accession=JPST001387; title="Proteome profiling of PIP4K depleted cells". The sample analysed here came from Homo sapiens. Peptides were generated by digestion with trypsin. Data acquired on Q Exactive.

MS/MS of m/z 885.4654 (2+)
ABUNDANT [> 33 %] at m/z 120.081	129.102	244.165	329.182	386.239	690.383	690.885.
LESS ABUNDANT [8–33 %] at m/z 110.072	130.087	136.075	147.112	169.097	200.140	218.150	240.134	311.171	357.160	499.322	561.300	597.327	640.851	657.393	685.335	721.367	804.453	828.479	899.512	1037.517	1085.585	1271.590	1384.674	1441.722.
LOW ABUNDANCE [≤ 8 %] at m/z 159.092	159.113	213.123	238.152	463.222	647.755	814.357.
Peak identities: y1 (147.112); y2 (218.150); y4 (386.239); y5 (499.322); y8 (828.479); y9 (899.512); y10 (1085.585); y13 2+ (721.367); b2 (200.140); b3 (329.182); b6 (685.335); b11 (1271.590); b12 (1384.674); y1-H2O (129.102); y1-NH3 (130.087); b3-H2O (311.171); b8-NH3 2+ (463.222); int(PA) (169.097); int(PAA) (240.134); int(PMQ) (357.160); Imm-W (159.092)
Best match: KAEPMQWASLELPAAK [99%]
Formula: C80H128N20O23S; Error: -1.1 ppm; Intensity explained: 56%; Cleavages seen: 9 of 15